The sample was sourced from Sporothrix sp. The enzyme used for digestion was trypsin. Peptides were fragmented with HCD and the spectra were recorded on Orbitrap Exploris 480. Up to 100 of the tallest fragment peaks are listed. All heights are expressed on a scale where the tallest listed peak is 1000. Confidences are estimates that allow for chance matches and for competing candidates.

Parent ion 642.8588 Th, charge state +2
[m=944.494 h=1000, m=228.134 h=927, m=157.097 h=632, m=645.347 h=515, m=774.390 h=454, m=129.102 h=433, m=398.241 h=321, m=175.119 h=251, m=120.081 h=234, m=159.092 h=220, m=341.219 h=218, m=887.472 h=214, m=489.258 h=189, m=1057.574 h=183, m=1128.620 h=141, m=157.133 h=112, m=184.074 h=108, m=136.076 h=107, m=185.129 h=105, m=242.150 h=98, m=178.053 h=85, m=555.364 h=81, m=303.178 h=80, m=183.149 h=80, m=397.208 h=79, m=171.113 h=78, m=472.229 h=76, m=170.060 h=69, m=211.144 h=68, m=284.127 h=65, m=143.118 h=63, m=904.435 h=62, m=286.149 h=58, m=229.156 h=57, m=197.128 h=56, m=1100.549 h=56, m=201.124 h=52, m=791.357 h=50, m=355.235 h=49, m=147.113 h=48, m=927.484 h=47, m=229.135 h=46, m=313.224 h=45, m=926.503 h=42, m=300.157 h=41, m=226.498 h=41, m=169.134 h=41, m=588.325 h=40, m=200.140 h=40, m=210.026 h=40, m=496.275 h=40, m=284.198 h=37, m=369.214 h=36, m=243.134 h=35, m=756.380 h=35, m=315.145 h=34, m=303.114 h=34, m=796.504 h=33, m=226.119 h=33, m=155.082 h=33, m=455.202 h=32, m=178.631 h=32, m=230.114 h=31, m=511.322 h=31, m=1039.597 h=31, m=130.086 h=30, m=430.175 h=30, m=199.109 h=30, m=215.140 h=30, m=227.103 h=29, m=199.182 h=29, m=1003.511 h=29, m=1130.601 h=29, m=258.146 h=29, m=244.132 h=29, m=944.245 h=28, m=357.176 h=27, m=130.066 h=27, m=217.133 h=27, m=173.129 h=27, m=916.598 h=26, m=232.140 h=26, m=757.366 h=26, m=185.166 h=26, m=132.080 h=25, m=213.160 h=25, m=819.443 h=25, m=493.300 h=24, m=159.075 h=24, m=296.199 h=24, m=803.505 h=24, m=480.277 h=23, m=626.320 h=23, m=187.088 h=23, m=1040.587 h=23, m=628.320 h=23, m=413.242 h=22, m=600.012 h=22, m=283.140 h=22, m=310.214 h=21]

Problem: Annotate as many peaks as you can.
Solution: a1 = 129.102 | int. LG-CO = 143.118 | b1 = 157.097 | int. AL-CO = 157.133 | imm. W = 159.092 | int. LG = 171.113 | y1 = 175.119 | int. AL = 185.129 | a2 = 200.140 | int. LE-CO = 215.140 | b2 = 228.134 | int. ALG = 242.150 | int. LE = 243.134 | int. LGL = 284.198 | y2-NH3 = 286.149 | int. GLE = 300.157 | y2 = 303.178 | a3 = 313.224 | int. WQ = 315.145 | b3 = 341.219 | int. ALGL = 355.235 | int. GLEG = 357.176 | b4 = 398.241 | int. LGLE = 413.242 | y3-NH3 = 472.229 | y3 = 489.258 | b5 = 511.322 | y4 = 588.325 | y5-NH3 = 628.320 | y5 = 645.347 | y6-H2O = 756.380 | y6-NH3 = 757.366 | y6 = 774.390 | y7 = 887.472 | y8 = 944.494 | y9 = 1057.574 | y10 = 1128.620

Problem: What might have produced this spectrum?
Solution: (+43.01)-LALGLEGVWQR
Confidence in the match: fairly high

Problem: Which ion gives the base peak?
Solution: At m/z 944.494 the ion is y8, which denotes the last 8 residues (GLEGVWQR), charge 1+.

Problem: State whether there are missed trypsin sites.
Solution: No missed sites.